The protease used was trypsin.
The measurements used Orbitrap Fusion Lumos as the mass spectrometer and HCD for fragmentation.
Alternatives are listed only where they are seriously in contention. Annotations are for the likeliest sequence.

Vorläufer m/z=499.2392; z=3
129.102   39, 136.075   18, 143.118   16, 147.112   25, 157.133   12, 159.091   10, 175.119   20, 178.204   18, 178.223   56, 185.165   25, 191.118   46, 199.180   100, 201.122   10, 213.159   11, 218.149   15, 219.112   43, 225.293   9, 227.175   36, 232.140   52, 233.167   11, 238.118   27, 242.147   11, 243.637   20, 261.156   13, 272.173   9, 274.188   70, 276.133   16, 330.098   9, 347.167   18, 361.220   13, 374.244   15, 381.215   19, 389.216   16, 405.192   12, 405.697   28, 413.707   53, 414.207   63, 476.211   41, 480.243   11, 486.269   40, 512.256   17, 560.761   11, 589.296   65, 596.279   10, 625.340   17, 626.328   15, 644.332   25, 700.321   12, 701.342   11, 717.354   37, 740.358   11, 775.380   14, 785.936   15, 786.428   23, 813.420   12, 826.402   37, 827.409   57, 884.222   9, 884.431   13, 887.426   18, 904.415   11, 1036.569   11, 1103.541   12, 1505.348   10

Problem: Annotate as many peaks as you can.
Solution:
m/z 175.12: y1 +R
m/z 274.19: y2 +V
m/z 389.22: y3 +D
m/z 486.27: y4 +P
m/z 243.64: y4²⁺
m/z 644.33: y6 +GT
m/z 775.38: y7 +M
m/z 904.42: y8 +E
m/z 219.11: b2 +FA
m/z 626.33: y6-H2O
m/z 191.12: a2

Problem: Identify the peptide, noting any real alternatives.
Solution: FAMK[+114.0429]EMGTPDVR (prob. 99%)

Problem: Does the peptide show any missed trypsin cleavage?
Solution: Count: 0.

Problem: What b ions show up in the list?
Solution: b2.